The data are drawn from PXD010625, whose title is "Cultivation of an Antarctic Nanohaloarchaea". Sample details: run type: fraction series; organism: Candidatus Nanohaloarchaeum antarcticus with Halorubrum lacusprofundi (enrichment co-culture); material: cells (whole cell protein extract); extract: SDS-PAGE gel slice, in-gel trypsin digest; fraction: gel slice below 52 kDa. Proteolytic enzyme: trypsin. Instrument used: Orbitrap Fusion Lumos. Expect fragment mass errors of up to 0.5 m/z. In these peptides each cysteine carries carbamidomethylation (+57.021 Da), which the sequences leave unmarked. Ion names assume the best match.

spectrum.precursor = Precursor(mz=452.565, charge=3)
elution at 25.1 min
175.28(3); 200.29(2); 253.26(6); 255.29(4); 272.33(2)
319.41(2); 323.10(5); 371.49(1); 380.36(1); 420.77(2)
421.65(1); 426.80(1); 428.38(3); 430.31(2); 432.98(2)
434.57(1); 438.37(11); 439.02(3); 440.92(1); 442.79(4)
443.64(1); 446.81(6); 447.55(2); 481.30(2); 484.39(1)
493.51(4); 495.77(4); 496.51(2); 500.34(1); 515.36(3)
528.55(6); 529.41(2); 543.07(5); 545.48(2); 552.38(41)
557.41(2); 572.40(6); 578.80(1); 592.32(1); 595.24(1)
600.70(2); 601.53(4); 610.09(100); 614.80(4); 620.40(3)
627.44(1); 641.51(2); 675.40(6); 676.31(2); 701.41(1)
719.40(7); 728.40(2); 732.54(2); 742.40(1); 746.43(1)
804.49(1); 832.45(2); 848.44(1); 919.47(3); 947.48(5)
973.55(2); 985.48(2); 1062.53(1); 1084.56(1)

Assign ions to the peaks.
175.28 y(1), 253.26 b(2), 255.29 y(2)-NH3, 272.33 y(2), 319.41 b(5)++, 428.38 y(4), 438.37 y(8)++, 481.30 b(4), 493.51 b(9)++, 495.77 y(9)++, 515.36 y(5), 543.07 b(10)++, 552.38 y(10)++, 572.40 y(6), 610.09 y(11)++, 620.40 b(5)-NH3, 719.40 y(7), 1084.56 b(10)

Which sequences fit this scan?
HDLDRFGSGVPR [very strong, 99%]

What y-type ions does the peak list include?
y1, y2, y4, y5, y6, y7, y8, y9, y10 and y11.

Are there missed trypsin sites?
The count is 1, after R5.